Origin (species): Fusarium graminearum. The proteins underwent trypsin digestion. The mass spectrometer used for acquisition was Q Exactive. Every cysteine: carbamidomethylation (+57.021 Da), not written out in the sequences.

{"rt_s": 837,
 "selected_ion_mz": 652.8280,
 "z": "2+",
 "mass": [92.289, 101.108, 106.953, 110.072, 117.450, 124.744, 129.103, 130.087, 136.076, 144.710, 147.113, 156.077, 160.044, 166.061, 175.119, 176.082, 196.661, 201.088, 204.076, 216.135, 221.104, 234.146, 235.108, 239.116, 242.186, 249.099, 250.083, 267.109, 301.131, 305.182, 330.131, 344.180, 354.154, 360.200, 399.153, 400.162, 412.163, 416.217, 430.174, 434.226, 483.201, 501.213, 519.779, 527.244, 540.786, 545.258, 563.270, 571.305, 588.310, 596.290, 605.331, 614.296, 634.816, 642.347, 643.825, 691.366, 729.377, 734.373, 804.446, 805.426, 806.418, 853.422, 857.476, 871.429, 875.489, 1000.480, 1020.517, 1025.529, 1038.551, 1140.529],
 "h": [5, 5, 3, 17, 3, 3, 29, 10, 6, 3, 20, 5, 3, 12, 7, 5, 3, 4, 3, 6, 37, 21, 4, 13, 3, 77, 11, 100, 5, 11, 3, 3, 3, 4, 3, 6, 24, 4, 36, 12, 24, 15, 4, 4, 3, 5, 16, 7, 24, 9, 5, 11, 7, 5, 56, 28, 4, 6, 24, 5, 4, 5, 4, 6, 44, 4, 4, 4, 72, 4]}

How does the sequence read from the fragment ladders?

The precursor is at m/z 652.8280, its charge is 2+, and its neutral mass is 1303.641 Da.

y series read C-terminus first; origin at water plus a proton (19.018):
y1 147.113: +128.095 = K
y2 234.146: +87.033 = S
y3 305.182: +71.036 = A
y4 434.226: +129.044 = E
y5 563.270: +129.044 = E
y6 691.366: +128.096 = K
y7 804.446: +113.080 = L/I
y8 875.489: +71.043 = A
y9 1038.551: +163.062 = Y
Spacing between the final y ion and MH+: 266.10 = a gap that may be E + H (this step gives no order)

b series (read from the N-terminus; start 1.007, a proton):
b2 267.109: +266.102 = a gap that may be E + H (this step gives no order)
b3 430.174: +163.065 = Y
b4 501.213: +71.039 = A
b5 614.296: +113.083 = L/I
b7 871.429: +257.133 = a gap that may be A + W, or E + K, or R + T (this step gives no order)
b8 1000.480: +129.051 = E
Last b ion to whole peptide (MH+, less water): 286.16 = a stretch of undetermined residues

Combined: <gap 266.102>YALKEEASK. These steps give only the mass of each gap. L = Leu or Ile.

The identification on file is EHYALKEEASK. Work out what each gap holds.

266.102: EH, 266.102 by calculation
The peptide's calculated mass is 1303.641 Da.

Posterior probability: 99%
Assignments:
267.109: b2
249.099: b2-18
1038.551: y9
643.825: prec-18^2
875.489: y8
430.174: b3
129.103: y1-18
691.366: y6
483.201: b4-18
588.310: y10^2
412.163: b3-18
804.446: y7
234.146: y2
147.113: y1
110.072: Imm-H
563.270: y5
501.213: b4
239.116: a2
434.226: y4
305.182: y3
614.296: b5
130.087: y1-17
596.290: b5-18
216.135: y2-18
871.429: b7
136.076: Imm-Y
545.258: y5-18
853.422: b7-18
101.108: Imm-K
301.131: int(HY)
857.476: y8-18
519.779: y9^2
1000.480: b8
201.088: int(EA)
235.108: int(YA)
416.217: y4-18
1140.529: b10-18
242.186: int(LK)
330.131: int(EEA)